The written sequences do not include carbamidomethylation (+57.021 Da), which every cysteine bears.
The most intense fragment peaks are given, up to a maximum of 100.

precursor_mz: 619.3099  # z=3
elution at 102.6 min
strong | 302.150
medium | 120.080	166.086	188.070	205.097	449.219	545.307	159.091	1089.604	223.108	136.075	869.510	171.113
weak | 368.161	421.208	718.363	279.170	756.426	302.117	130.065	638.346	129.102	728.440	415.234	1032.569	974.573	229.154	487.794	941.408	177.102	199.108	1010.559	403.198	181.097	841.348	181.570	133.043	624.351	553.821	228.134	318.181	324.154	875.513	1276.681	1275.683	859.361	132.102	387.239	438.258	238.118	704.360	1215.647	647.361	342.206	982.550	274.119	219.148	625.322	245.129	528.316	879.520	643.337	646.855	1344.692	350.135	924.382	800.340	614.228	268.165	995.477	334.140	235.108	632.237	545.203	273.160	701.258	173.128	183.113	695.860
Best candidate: TKRTIQFVDWCPTGF
Confidence in the match: 99%
Elemental formula: C85H126N22O23S
Calculated mass: 1854.9087 Da
Explained intensity: 30%
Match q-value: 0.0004
Matched peaks: 120.080 -> imm(F), 166.086 -> y1, 205.097 -> y2-H2O, 545.307 -> b9++, 159.091 -> imm(W), 1089.604 -> b9, 223.108 -> y2, 421.208 -> y4, 718.363 -> b11++, 638.346 -> b10++, 728.440 -> b6, 974.573 -> b8, 487.794 -> b8++, 403.198 -> y4-H2O, 133.043 -> imm(C(cam)), 324.154 -> y3, 875.513 -> b7, 1276.681 -> b10 isotope, 1275.683 -> b10, 438.258 -> b7++

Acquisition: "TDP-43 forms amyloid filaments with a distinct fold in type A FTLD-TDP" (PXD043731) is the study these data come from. The biological material was derived from Homo sapiens. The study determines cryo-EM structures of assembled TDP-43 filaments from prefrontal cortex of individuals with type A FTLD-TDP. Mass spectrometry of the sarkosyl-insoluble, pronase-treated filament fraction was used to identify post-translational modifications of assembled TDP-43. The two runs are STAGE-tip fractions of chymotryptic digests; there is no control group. Digestion protease: chymotrypsin. MS/MS on Orbitrap Eclipse, fragmentation by HCD.